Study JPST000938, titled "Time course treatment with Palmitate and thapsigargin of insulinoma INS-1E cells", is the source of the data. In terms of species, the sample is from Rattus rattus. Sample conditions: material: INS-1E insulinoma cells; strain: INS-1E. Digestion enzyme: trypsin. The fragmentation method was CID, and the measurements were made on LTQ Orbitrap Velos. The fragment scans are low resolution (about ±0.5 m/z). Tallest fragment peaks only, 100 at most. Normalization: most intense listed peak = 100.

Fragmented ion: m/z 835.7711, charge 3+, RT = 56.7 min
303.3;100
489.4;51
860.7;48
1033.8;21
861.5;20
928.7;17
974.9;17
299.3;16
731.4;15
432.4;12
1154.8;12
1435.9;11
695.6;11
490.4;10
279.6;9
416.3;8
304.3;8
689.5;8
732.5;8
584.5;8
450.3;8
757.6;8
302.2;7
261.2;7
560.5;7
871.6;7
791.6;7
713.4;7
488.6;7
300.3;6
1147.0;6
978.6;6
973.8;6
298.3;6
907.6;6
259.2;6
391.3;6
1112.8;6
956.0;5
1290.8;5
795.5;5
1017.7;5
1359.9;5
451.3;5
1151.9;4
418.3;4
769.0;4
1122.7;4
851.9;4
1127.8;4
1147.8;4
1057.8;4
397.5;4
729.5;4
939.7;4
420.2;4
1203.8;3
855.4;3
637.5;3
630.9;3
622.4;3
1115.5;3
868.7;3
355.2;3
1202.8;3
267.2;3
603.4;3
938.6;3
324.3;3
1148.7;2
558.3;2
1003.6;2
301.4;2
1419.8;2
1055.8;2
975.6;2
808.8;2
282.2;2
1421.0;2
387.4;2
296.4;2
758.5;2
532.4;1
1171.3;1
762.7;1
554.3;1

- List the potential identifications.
  [iTRAQ8plex]-IAAETDQIGSEIIEELGEQR, probability 99%

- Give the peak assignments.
  303.3: y2
432.4: y3
489.4: y4
731.4: y6
860.7: y7
1359.9: y12
560.5: b3
689.5: b4
1033.8: b7
1203.8: b9
1290.8: b10
1419.8: b11
584.5: y5-H2O
490.4: y4 isotope
732.5: y6 isotope
861.5: y7 isotope

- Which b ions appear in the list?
  b3, b4, b7, b9, b10 and b11.

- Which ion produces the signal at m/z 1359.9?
  m/z 1359.9 is y12: the last 12 residues (GSEIIEELGEQR), charge 1+.